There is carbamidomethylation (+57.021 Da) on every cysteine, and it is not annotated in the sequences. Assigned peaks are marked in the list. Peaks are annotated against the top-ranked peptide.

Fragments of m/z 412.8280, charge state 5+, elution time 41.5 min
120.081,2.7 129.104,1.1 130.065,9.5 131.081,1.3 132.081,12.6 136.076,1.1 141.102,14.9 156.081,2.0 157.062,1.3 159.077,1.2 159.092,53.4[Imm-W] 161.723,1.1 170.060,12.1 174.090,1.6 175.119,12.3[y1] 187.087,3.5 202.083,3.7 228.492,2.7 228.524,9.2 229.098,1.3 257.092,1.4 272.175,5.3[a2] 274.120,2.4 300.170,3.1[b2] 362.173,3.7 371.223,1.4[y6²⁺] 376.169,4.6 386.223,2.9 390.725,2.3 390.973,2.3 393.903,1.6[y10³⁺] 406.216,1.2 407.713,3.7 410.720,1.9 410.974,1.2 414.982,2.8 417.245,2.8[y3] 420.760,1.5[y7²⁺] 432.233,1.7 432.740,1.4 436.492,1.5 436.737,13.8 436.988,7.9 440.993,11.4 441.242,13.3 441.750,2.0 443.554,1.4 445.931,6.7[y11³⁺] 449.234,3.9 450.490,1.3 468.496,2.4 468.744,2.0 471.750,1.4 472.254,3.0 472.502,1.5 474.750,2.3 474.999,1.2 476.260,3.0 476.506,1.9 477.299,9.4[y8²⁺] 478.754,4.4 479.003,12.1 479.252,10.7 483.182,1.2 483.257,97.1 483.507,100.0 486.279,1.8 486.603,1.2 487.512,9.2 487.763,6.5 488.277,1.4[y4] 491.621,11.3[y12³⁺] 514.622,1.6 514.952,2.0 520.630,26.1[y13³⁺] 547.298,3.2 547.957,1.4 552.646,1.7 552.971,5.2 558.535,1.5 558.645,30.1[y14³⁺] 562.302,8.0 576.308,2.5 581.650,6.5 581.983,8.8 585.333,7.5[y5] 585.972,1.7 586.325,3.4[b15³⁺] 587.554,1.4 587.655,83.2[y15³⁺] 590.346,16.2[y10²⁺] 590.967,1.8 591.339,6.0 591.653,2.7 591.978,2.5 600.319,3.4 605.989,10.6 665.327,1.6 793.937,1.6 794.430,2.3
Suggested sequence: LWSNSHRPELVRPALER - 99%
Modifications: none | Mass error: -1.9 ppm | Explained intensity: 35% | Bonds covered: 14 of 16 | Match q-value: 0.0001 | From protein: Aldo-keto reductase family 1 member C2 (AKR1C2, P52895) | Precursor neutral mass: 2059.104 Da

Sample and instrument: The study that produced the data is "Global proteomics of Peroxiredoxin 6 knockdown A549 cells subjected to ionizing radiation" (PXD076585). The sample material stems from Homo sapiens. Conditions of this sample: strain: A549; material: cells. The peptides result from digestion with trypsin. Precursors were fragmented using HCD; instrument: Orbitrap Exploris 480.